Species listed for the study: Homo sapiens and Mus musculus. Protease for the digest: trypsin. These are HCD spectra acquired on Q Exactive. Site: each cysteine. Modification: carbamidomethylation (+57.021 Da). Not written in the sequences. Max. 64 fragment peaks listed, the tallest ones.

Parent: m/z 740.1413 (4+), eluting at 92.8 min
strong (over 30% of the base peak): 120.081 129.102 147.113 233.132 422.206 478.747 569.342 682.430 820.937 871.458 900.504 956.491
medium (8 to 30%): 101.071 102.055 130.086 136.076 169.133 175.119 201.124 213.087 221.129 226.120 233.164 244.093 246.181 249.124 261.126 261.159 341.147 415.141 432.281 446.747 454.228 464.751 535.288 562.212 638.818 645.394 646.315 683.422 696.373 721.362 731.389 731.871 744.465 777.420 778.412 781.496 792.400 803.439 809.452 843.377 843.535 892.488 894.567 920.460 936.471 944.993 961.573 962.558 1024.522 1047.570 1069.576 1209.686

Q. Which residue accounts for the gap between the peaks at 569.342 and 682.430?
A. Observed difference: 113.088. Matching residue: leucine or isoleucine (L/I). Residue mass: 113.084.

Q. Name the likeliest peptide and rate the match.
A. M[Oxidation]IGGKPQDIIFTSGGTESNNLVIHSVVK
Probability: 0.99

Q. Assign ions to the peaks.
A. Q immonium (101.07), E immonium (102.06), F immonium (120.08), y1-H2O (129.10), y1-NH3 (130.09), y1 (147.11), int FT-CO (221.13), int PQ (226.12), a2 (233.13), int IF-CO (233.16), int QD (244.09), y2 (246.18), int FT (249.12), b2 (261.13), int IF (261.16), int PQD (341.15), b8++ (422.21), y4 (432.28), int PQDI (454.23), b9++ (478.75), b10++ (535.29), y5 (569.34), y6 (682.43), y15++ (777.42), y7 (781.50), y16++ (820.94), y17++ (871.46), b9-CH4SO (892.49), y8 (894.57), y18-NH3++ (936.47), y18++ (944.99), b9 (956.49), b10 (1069.58), y11 (1209.69)